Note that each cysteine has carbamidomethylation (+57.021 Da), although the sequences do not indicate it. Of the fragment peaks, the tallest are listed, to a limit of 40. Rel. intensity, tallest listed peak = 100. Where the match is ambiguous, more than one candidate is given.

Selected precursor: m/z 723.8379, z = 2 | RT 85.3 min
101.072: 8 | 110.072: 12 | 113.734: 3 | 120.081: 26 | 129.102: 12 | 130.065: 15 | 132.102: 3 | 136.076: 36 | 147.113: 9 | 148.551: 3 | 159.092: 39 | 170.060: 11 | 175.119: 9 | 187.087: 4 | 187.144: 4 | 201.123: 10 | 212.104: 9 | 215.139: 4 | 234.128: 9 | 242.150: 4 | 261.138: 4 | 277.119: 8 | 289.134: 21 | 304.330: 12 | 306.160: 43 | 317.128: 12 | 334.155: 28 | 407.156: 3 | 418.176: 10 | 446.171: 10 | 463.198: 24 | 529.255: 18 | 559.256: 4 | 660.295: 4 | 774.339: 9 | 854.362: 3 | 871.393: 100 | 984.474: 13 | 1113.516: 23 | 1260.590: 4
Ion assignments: {"imm(F)": 120.081, "imm(W)": 159.092, "y(1)": 175.119, "internal PN": 212.104, "internal FE": 277.119, "a(2)": 306.160, "b(2)": 334.155, "b(3)": 463.198, "y(4)": 529.255, "y(5)": 660.295, "y(6)": 774.339, "y(7)-NH3": 854.362, "y(7)": 871.393, "y(8)": 984.474, "y(9)": 1113.516, "y(10)": 1260.590}
Likeliest peptide: WFELPNMPCPR
Estimated probability: 0.99
Formula: C66H95N17O16S2
Calculated mass: 1445.6584 Da
Mass error: +2.0 ppm
Share of listed intensity explained: 62%
Cleavages seen: 8 of 10
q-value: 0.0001
Neutral mass: 1445.661 Da
Residues whose order the peaks leave open: P8-P10

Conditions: The peptides result from digestion with trypsin. For these measurements the instrument was Q Exactive.